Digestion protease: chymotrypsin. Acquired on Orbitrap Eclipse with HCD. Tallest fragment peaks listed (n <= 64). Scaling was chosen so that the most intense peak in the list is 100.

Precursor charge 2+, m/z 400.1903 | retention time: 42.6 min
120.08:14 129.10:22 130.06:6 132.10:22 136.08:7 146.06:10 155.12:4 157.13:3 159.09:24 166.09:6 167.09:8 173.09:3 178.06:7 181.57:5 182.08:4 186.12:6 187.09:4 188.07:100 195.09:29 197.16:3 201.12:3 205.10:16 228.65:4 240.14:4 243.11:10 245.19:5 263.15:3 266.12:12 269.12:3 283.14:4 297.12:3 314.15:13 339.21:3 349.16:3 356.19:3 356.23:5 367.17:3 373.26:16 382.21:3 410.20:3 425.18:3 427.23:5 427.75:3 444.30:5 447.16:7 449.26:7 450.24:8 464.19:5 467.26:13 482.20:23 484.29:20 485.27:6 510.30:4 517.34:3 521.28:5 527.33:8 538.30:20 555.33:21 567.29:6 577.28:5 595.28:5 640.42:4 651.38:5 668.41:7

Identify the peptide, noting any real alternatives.
GHATDLW (confidence 99%)

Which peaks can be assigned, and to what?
{"159.09": "immonium W", "167.09": "a2", "187.09": "y1-H2O", "195.09": "b2", "205.10": "y1", "266.12": "b3", "349.16": "b4-H2O", "367.17": "b4", "425.18": "internal HATD", "464.19": "b5-H2O", "482.20": "b5", "567.29": "a6", "577.28": "b6-H2O", "595.28": "b6"}

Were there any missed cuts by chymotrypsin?
1 left uncut: after L6.

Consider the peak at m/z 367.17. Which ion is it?
For m/z 367.17, the assignment is b4: the first 4 residues (GHAT), charge 1+.